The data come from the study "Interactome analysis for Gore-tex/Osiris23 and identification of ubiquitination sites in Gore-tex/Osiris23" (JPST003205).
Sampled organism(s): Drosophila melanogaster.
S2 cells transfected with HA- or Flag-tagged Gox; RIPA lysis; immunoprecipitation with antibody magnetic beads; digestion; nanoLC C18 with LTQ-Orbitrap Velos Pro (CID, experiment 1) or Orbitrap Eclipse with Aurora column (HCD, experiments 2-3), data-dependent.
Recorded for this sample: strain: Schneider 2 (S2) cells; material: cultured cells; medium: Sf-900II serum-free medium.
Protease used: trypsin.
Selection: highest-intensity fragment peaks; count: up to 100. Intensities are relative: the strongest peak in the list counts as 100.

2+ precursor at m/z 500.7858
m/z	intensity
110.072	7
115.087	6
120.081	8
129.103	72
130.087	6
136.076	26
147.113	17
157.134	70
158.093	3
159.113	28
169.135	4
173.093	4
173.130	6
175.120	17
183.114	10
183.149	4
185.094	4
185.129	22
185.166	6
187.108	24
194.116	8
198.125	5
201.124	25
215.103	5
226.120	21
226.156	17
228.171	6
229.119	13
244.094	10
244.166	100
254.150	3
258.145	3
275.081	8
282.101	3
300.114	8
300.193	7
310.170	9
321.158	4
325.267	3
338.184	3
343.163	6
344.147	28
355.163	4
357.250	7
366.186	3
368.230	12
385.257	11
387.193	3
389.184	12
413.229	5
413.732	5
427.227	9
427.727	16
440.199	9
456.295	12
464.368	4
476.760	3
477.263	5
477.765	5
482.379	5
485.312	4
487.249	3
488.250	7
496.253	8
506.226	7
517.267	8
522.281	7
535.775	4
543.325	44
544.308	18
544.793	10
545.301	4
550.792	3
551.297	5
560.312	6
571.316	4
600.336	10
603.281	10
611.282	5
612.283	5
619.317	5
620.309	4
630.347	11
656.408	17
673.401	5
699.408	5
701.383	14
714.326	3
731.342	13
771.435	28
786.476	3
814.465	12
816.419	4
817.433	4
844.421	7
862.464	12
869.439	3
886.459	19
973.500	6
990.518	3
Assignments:
147.113  y1 +K
244.166  y2 +P
517.267  y5 +ASD
630.347  y6 +L
701.383  y7 +A
814.465  y8 +L
187.108  b2 +SV
300.193  b3 +L
129.103  y1-H2O
130.087  y1-NH3
226.156  y2-H2O
159.113  a2
Best candidate: SVLALASDPK
ID confidence: near certain, 99%
Mods: none
Molecular formula: C44H77N11O15
Mass error: -3.0 ppm
Explained intensity: 28%
Bonds covered: 6 of 9
Observed mass: 999.557 Da
Probable second peptide in the scan: ALVKPQYVDQIPK, charge 3, m/z 500.29; its peaks: b2 185.129, y3 357.250, y4 485.312, y5 600.336, y6 699.408